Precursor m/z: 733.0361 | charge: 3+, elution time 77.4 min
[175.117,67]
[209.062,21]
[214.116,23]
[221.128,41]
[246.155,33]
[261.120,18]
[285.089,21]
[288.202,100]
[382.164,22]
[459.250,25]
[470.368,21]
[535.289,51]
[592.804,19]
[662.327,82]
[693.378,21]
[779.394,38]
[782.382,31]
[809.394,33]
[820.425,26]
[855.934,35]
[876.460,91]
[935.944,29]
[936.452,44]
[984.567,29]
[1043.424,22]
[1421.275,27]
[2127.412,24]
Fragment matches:
288.202,y_2
175.117,y_1
535.289,y_10 2+
936.452,y_18 2+ isotope
855.934,y_17 2+
935.944,y_18 2+
820.425,y_16 2+
214.116,b_3
592.804,y_11 2+
Proposed sequence: GVGIC[+57.0215]AGLDAVDPDRLAGGDLR
Match confidence: 90%
Monoisotopic mass: 2196.0957 Da
Error: -4.2 ppm
From protein: Putative 2,3-bisphosphoglycerate-independent phosphoglycerate mutase (apgM, A0A0K2GIS0)
Location: 261-282
Organism: Nitrospira moscoviensis
Precursor neutral mass: 2196.086 Da
Residues the ladder does not order: G1-G3, G7-V11, P13-D20

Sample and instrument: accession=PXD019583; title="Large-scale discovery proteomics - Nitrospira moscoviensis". Sampled organism(s): Nitrospira moscoviensis. Conditions of this sample: run type: fraction series; strain: M-1; genome: NZ_CP011801.1; material: cells; medium: NOB mineral salts medium with nitrite; setting: membrane bioreactor, steady state; extract: soluble protein fraction, high pH reversed-phase fractionated; fraction: high pH fraction 8. Digestion was done with trypsin. Measurements were performed with Q Exactive as the instrument.